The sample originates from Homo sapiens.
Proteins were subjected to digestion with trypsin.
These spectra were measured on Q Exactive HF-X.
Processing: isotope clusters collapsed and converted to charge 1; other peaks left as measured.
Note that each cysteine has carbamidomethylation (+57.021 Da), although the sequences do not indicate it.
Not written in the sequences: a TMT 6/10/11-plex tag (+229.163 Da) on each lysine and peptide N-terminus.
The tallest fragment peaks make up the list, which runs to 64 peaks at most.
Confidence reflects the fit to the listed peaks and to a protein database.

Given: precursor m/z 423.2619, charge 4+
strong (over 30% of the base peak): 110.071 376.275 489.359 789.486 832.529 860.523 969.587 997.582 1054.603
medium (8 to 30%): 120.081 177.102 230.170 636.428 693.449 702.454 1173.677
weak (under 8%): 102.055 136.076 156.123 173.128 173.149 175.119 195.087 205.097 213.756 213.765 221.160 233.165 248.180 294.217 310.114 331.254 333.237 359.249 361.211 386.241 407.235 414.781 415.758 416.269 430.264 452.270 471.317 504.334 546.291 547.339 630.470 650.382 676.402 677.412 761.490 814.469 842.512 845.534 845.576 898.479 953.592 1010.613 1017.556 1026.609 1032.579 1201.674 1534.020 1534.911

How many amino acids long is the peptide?
9 residues long.

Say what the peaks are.
m/z 376.28: y1 +K
m/z 489.36: y2 +L
m/z 636.43: y3 +F
m/z 693.45: y4 +G
m/z 415.76: y5^2 +H
m/z 294.22: b1^2 +K
m/z 702.45: b2 +D
m/z 789.49: b3 +S
m/z 860.52: b4 +A
m/z 997.58: b5 +H
m/z 1054.60: b6 +G
m/z 1201.67: b7 +F
m/z 359.25: y1-NH3
m/z 386.24: b3-H2O^2
m/z 842.51: b4-H2O
m/z 761.49: a3
m/z 832.53: a4
m/z 969.59: a5
m/z 1026.61: a6
m/z 1173.68: a7
m/z 177.10: internal GF-CO
m/z 195.09: internal HG
m/z 205.10: internal GF
m/z 110.07: immonium H
m/z 120.08: immonium F
m/z 230.17: tag ion

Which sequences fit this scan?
{"KDSAHGFLK": "99%"}